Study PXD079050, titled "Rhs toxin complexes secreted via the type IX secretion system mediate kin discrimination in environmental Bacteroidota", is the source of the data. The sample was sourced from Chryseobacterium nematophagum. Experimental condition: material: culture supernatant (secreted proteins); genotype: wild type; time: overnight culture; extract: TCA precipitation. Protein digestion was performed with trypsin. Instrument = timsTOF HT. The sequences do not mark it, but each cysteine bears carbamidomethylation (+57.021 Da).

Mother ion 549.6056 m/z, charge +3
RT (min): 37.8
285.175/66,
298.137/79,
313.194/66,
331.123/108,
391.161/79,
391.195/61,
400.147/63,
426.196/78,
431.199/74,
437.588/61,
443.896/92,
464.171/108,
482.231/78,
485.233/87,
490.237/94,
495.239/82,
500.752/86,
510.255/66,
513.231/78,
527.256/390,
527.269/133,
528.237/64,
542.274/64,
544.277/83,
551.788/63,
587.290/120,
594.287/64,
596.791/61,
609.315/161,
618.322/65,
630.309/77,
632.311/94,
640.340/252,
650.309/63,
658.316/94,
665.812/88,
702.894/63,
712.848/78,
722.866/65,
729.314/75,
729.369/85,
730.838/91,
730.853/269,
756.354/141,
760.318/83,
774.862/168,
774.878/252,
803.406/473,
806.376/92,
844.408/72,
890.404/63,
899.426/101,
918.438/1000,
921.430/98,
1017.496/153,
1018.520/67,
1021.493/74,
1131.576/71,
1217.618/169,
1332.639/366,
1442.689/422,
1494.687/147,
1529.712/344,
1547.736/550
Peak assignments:
918.438 → y7
1547.736 → y13
803.406 → y6
1442.689 → y12-H2O
527.256 → y4
1332.639 → y11
1529.712 → y13-H2O
730.853 → y12++
640.340 → y5
1217.618 → y10
609.315 → y10++
1017.496 → y8
331.123 → internal-SQD
658.316 → y11-NH3++
729.369 → b7
298.137 → b3-NH3
630.309 → b6
844.408 → b8
391.195 → internal-YIN
Rank 1: VSQDSLVDYINEHK
Probability: 99%
Elemental formula: C71H111N19O26
Bonds covered: 9 of 13
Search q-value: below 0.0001
Order taken from the database: S5-L6, N11-K14